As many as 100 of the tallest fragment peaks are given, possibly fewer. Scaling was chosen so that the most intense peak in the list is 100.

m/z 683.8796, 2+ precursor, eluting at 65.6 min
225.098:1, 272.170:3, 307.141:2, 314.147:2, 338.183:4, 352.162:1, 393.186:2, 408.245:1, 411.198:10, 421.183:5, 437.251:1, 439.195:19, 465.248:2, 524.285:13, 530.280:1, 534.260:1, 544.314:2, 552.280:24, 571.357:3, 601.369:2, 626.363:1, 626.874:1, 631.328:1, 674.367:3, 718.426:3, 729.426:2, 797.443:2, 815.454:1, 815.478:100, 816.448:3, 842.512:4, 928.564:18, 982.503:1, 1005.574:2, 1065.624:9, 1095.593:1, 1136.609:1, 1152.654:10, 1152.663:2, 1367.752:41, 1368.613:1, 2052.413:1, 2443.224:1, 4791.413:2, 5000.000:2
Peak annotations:
y7	815.48
b5	552.28
b4	439.20
y8	928.56
a5	524.29
a4	411.20
y10	1152.65
y9	1065.62
b4-H2O	421.18
int(SHL)	338.18
y5	571.36
y2	272.17
y6	718.43
int(PFSVI)	544.31
int(SH)	225.10
y11 2+	626.36
b9	982.50
y7 2+	408.25
b10	1095.59
int(VSHL)	437.25
b6-H2O	631.33
First choice: DVSHLPFSVIPR, 0.99
PTMs: none | Precursor mass error: +3.0 ppm | Intensity explained: 74% | Backbone bonds with an ion: 9 of 11 | Order not shown by the fragments: S8-V9, P11-R12

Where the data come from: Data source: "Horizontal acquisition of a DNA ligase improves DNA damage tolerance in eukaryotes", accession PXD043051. Species: Adineta vaga. The sample: material: whole animal soluble protein extract. Digestion protease: trypsin. MS used: timsTOF Pro.